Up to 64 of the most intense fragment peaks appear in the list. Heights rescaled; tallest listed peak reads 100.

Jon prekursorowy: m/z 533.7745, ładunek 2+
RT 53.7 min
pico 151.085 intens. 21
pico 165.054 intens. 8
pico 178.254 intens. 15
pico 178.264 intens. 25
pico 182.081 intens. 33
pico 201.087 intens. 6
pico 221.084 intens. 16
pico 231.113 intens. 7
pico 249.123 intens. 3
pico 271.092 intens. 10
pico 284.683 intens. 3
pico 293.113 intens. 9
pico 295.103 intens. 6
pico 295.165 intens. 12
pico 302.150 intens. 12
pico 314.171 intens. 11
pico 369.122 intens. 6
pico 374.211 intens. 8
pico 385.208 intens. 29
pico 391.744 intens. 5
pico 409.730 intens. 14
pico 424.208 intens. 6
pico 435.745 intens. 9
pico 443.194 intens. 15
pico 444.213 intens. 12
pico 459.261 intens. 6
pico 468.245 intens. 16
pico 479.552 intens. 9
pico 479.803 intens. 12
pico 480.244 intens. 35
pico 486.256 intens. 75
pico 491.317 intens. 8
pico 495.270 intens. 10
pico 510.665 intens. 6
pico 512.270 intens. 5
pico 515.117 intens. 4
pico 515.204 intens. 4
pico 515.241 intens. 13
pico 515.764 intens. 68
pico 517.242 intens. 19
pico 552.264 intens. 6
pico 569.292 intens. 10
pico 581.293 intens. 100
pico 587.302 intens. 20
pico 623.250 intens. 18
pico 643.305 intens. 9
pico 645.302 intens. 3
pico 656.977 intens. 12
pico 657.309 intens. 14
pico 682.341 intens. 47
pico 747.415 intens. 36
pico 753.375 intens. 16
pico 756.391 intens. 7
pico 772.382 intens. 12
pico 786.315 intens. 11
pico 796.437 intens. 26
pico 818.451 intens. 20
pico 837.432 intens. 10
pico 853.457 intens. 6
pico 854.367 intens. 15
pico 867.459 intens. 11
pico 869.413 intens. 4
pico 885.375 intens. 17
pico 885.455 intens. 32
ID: AEIATTGQLY
Posterior probability: 0.99
Alternative assignments: none found
Modified residues: none; Formula: C47H75N11O17; Calculated monoisotopic mass: 1065.5342 Da; Precursor error: +0.2 ppm; Explained intensity: 41%; Source protein: Brevican core protein (BCAN, Q96GW7); Location: 282-291; Observed mass: 1065.534 Da
Ions assigned: 182.081 is y1 | 295.165 is y2 | 480.244 is y4 | 581.293 is y5 | 682.341 is y6 | 753.375 is y7 | 201.087 is b2 | 314.171 is b3 | 385.208 is b4 | 486.256 is b5 | 587.302 is b6 | 772.382 is b8 | 468.245 is b5-H2O | 569.292 is b6-H2O | 867.459 is b9-H2O

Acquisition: The sample was obtained from Homo sapiens. Sample details: material: brain tumor tissue; clinical group: medulloblastoma; extract: HLA class I immunoprecipitation (W6/32). Peptides analyzed as is, no protease digest. Tandem mass spectra were obtained on Orbitrap Fusion Lumos by means of CID fragmentation.